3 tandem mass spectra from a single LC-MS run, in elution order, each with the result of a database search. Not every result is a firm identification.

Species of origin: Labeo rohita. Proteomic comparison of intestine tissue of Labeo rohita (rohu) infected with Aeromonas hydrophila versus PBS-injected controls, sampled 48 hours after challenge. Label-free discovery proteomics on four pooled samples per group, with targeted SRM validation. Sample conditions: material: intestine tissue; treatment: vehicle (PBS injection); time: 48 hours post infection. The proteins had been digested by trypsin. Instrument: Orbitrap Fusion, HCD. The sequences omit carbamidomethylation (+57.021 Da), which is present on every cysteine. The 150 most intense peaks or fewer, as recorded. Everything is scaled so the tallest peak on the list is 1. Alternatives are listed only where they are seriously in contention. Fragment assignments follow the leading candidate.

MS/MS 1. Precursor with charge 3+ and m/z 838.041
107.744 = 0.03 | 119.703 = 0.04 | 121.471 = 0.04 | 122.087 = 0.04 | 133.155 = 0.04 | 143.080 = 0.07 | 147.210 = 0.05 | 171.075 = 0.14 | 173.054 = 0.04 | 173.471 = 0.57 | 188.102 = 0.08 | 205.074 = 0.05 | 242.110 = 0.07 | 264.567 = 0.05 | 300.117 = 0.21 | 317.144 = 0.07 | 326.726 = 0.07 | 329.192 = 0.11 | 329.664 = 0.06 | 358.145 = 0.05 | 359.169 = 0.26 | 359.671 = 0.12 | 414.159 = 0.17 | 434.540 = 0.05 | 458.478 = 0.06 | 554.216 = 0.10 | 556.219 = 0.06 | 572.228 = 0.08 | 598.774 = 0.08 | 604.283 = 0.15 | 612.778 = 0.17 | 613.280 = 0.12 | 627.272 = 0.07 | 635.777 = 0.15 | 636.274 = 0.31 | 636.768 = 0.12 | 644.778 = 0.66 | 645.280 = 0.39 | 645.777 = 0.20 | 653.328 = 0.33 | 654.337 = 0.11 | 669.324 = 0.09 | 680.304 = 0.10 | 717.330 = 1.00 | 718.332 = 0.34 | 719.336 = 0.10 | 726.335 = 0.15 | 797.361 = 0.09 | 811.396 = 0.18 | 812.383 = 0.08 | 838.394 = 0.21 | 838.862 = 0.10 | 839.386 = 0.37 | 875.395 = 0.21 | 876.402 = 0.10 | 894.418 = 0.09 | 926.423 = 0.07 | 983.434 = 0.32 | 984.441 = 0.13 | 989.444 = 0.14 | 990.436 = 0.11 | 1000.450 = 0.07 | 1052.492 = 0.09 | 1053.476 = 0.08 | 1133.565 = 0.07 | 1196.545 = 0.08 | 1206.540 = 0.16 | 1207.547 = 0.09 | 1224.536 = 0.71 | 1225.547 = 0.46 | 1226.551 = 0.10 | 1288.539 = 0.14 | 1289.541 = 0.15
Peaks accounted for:
329.19 → y3
604.28 → y6
717.33 → y7
359.17 → y7(2+)
875.40 → y9
989.44 → y10
1288.54 → y13
644.78 → y13(2+)
680.30 → y14(2+)
173.05 → b2
572.23 → b7
797.36 → b9
983.43 → b11
1224.54 → b14
612.78 → b14(2+)
653.33 → y7-CH4SO
811.40 → y9-CH4SO
635.78 → y13-H2O(2+)
636.27 → y13-NH3(2+)
554.22 → b7-H2O
1206.54 → b14-H2O
1196.55 → a14
143.08 → internal GP(+15.99)-CO
171.08 → internal GP(+15.99)
242.11 → internal GP(+15.99)A
300.12 → internal GEP(+15.99)
414.16 → internal P(+15.99)GEN
359.67 → y7(2+) iso1
613.28 → b14(2+) iso1
645.28 → y13(2+) iso1
645.78 → y13(2+) iso2
654.34 → y7-CH4SO iso1
718.33 → y7 iso1
719.34 → y7 iso2
876.40 → y9 iso1
984.44 → b11 iso1
1207.55 → b14-H2O iso1
1225.55 → b14 iso1
1226.55 → b14 iso2
1289.54 → y13 iso1
Match: GDTGP(+15.99)AGPKGEP(+15.99)GAP(+15.99)GENGTP(+15.99)GAM(+15.99)GPR (confidence 35%)

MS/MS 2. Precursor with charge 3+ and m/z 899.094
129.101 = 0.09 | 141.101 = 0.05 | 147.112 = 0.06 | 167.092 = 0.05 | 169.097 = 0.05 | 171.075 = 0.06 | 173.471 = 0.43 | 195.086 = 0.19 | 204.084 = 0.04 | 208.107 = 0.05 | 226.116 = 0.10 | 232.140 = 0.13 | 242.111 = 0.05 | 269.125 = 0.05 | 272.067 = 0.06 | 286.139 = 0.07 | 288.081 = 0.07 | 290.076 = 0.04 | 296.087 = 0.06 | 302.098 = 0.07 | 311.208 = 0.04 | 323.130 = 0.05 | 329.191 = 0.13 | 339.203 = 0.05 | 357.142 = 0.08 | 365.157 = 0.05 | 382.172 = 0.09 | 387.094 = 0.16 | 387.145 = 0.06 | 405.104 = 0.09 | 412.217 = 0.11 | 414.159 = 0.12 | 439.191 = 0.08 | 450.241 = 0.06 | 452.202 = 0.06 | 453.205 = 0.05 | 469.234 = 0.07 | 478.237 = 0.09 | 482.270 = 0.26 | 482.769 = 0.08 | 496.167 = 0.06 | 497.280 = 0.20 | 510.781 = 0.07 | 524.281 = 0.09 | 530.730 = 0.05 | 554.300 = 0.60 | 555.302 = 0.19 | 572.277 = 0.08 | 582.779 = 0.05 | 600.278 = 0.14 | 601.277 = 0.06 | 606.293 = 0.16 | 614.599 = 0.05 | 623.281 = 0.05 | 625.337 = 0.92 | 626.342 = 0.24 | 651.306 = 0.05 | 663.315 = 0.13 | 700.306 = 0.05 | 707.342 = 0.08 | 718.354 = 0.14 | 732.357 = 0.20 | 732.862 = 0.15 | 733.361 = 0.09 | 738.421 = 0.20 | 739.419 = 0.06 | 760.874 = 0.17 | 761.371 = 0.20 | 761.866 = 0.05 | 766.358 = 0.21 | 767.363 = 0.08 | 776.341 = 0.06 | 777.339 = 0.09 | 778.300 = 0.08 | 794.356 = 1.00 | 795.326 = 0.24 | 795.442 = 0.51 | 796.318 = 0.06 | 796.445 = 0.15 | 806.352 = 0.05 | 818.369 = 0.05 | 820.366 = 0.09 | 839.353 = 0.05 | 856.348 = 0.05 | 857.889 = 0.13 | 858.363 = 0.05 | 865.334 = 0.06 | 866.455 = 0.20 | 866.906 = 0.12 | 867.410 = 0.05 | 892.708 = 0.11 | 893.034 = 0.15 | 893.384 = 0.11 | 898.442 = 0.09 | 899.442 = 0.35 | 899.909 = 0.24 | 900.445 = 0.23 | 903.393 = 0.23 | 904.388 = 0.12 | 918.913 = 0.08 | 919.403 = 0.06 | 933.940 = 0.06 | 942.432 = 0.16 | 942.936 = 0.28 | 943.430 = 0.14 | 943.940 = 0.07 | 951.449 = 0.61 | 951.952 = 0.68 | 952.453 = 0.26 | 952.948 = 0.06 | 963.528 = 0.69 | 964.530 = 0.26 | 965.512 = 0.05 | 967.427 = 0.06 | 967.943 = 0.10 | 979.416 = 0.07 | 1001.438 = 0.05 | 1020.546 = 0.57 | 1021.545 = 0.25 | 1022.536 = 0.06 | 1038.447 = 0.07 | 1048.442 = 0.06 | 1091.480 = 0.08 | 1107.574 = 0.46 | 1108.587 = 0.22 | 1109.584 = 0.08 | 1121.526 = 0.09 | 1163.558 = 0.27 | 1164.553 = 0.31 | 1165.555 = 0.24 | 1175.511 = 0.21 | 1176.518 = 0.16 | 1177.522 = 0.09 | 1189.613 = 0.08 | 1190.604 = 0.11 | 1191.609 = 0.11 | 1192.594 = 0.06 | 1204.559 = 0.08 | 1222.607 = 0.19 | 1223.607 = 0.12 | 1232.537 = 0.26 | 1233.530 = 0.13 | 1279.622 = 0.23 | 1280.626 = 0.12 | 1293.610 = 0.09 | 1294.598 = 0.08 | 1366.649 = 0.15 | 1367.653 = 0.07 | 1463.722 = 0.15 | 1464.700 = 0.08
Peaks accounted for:
329.19 → y3
497.28 → y5
554.30 → y6
625.34 → y7
738.42 → y8
795.44 → y9
963.53 → y11
482.27 → y11(2+)
1020.55 → y12
510.78 → y12(2+)
1107.57 → y13
1222.61 → y14
1279.62 → y15
1366.65 → y16
1463.72 → y17
732.36 → y17(2+)
760.87 → y18(2+)
951.45 → y22(2+)
195.09 → b2
365.16 → b4
478.24 → b5
606.29 → b6
663.32 → b7
794.36 → b8
1175.51 → b12
1232.54 → b13
979.42 → b22(2+)
942.94 → y22-NH3(2+)
776.34 → b8-H2O
777.34 → b8-NH3
700.31 → b15-NH3(2+)
1091.48 → b25-NH3(2+)
167.09 → a2
450.24 → a5
766.36 → a8
141.10 → internal PA-CO
169.10 → internal PA
171.08 → internal P(+15.99)G
226.12 → internal GPA
242.11 → internal GPS
269.13 → internal GPN
382.17 → internal P(+15.99)GPN
412.22 → internal P(+15.99)GLQ
439.19 → internal P(+15.99)GPNG
453.21 → internal PNGPS
469.23 → internal P(+15.99)GLQG
600.28 → internal P(+15.99)GLQGM
482.77 → y11(2+) iso1
555.30 → y6 iso1
601.28 → internal P(+15.99)GLQGM iso1
626.34 → y7 iso1
732.86 → y17(2+) iso1
733.36 → y17(2+) iso2
739.42 → y8 iso1
761.37 → y18(2+) iso1
761.87 → y18(2+) iso2
767.36 → a8 iso1
796.45 → y9 iso1
943.43 → y22-NH3(2+) iso1
951.95 → y22(2+) iso1
952.45 → y22(2+) iso2
952.95 → y22(2+) iso3
964.53 → y11 iso1
1021.55 → y12 iso1
1108.59 → y13 iso1
1109.58 → y13 iso2
1176.52 → b12 iso1
1177.52 → b12 iso2
1223.61 → y14 iso1
1233.53 → b13 iso1
1280.63 → y15 iso1
1367.65 → y16 iso1
Match: GHP(+15.99)GLQGMP(+15.99)GPNGPSGDSGPAGIAGPAGPR (confidence 70%)

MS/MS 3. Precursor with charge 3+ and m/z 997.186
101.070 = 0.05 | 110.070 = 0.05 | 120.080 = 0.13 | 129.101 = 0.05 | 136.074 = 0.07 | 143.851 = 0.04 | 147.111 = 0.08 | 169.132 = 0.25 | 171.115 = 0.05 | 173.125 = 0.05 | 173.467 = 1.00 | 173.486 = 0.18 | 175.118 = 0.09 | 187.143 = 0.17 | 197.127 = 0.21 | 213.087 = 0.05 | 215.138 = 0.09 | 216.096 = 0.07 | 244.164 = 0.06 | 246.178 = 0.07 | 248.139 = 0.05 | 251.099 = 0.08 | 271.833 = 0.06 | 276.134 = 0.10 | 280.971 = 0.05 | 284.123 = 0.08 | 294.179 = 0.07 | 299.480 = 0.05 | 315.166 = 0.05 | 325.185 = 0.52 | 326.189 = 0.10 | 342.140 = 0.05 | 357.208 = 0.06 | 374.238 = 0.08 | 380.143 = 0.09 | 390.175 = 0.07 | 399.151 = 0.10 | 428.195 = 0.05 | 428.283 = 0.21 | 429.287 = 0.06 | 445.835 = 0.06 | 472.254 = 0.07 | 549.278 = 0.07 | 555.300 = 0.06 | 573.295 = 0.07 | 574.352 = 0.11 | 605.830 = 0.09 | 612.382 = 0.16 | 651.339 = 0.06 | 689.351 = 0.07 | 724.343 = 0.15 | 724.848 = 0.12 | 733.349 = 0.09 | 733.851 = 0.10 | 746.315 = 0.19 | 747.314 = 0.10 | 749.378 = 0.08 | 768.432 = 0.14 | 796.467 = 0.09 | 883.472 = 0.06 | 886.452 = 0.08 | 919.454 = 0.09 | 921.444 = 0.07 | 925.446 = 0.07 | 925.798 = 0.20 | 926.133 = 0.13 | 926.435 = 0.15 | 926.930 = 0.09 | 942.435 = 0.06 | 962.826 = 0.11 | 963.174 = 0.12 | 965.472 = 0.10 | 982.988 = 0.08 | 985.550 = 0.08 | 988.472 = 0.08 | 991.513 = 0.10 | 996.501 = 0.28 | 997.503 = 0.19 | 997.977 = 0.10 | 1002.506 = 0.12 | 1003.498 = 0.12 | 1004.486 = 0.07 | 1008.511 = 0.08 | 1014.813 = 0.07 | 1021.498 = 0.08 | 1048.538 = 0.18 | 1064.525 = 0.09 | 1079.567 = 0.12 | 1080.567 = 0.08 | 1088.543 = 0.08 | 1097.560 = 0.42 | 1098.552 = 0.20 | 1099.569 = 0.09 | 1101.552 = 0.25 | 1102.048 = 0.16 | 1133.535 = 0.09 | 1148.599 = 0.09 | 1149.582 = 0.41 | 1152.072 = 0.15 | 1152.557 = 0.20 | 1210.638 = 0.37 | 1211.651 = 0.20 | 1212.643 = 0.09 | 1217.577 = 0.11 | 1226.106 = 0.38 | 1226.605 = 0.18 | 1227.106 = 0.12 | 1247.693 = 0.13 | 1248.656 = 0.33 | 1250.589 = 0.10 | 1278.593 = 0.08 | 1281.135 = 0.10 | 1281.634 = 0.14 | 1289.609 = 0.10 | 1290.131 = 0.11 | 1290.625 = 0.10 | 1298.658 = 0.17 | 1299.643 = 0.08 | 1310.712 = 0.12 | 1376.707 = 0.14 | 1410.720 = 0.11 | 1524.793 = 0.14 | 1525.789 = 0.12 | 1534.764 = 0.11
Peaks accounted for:
147.11 → y1
246.18 → y2
374.24 → y3
574.35 → y5
768.43 → y7
1097.56 → y10
549.28 → y10(2+)
1210.64 → y11
605.83 → y11(2+)
1524.79 → y14
991.51 → y18(2+)
1101.55 → y20(2+)
1152.07 → y21(2+)
215.14 → b2
129.10 → y1-H2O
357.21 → y3-NH3
1079.57 → y10-H2O
982.99 → y18-NH3(2+)
1064.53 → y19-NH3(2+)
1281.14 → y23-NH3(2+)
197.13 → b2-H2O
294.18 → b3-H2O
1299.64 → b24-NH3(2+)
187.14 → a2
315.17 → internal TVN
325.19 → internal PVQ
472.25 → internal PVQF
573.30 → internal PVQFT
101.07 → immonium Q
110.07 → immonium H
120.08 → immonium F
136.07 → immonium Y
326.19 → internal PVQ iso1
1080.57 → y10-H2O iso1
1102.05 → y20(2+) iso1
1211.65 → y11 iso1
1281.63 → y23-NH3(2+) iso1
1525.79 → y14 iso1
Match: LTPVQFTGYQETVNTVITNNGHTVQVK with an M+1 precursor (confidence 85%); LTPVQ(+0.98)FTGYQETVNTVITNNGHTVQVK (confidence 5%)
A deamidated peptide is hard to tell from a heavier isotope of the unmodified one.
PTMs: none; From protein: Dehydrogenase/reductase SDR family member 11 (ROHU_034225, A0A498L696); Taxon: Labeo rohita